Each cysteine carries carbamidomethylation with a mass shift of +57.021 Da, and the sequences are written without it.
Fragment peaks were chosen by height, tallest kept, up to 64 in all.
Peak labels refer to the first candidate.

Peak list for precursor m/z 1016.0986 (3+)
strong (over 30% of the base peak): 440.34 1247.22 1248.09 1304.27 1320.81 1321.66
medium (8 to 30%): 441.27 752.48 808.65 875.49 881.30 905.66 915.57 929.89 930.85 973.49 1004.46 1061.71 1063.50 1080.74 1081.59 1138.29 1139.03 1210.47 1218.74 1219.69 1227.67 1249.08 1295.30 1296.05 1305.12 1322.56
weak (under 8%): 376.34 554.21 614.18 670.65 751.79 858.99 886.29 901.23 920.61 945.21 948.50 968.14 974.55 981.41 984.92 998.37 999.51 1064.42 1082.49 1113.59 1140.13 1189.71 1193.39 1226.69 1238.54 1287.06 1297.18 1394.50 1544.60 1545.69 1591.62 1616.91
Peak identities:
y4	440.34
y12	1226.69
y14++	751.79
y15++	808.65
y17++	915.57
y21++	1138.29
y22++	1218.74
y23++	1247.22
y24++	1320.81
y25+++	929.89
y26+++	968.14
b5	554.21
b8	886.29
b14	1544.60
b24++	1304.27
b24-H2O++	1295.30
b14 M+1	1545.69
Putative IDs:
#1 GSDFFGCDESDDVLYIHDGSSTSDPPVK [90%]
Modifications: only the fixed ones
Molecular formula: C130H188N32O51S
Theoretical neutral mass: 3045.2822 Da
Mass error: -2.7 ppm
Cleavages seen: 12 of 27
Observed mass: 3045.274 Da

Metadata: Taxonomy: Magallana gigas. The sample: material: gill mitochondria; extract: phosphoprotein-enriched mitochondrial proteins. Enzyme used for proteolysis: trypsin. MS2 resolution: low (0.5 m/z tolerance).